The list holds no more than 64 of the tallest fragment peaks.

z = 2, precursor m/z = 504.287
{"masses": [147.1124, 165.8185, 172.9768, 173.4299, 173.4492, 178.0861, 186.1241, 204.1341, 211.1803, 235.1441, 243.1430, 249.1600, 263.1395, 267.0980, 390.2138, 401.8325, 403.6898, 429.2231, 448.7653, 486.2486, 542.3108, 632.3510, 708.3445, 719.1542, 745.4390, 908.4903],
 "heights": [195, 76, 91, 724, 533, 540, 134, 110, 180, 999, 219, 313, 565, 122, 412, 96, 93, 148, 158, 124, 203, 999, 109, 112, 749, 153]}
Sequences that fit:
  VYIGGKWGK (prob. 99%)
Elemental formula: C49H74N12O11
Calculated monoisotopic mass: 1006.5600 Da
Bond coverage: 6 of 8
Protein's organism: Clostridioides difficile
Stretches of unproven order: G4-K6
Assignments:
| m/z | ion |
|---|---|
| 147.1124 | y1 |
| 186.1241 | y2-H2O |
| 204.1341 | y2 |
| 235.1441 | a2 |
| 243.1430 | internal GGK |
| 263.1395 | b2 |
| 390.2138 | y3 |
| 429.2231 | internal GGKW |
| 632.3510 | y6 |
| 745.4390 | y7 |
| 908.4903 | y8 |

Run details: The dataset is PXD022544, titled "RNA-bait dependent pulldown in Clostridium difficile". Organism of origin: Clostridioides difficile 630. Experimental condition: strain: 630; material: cell lysate; extract: RNA-bait pull-down eluate (streptavidin beads). Protease used: trypsin. Fragmentation was carried out by HCD, with Orbitrap Fusion as the instrument.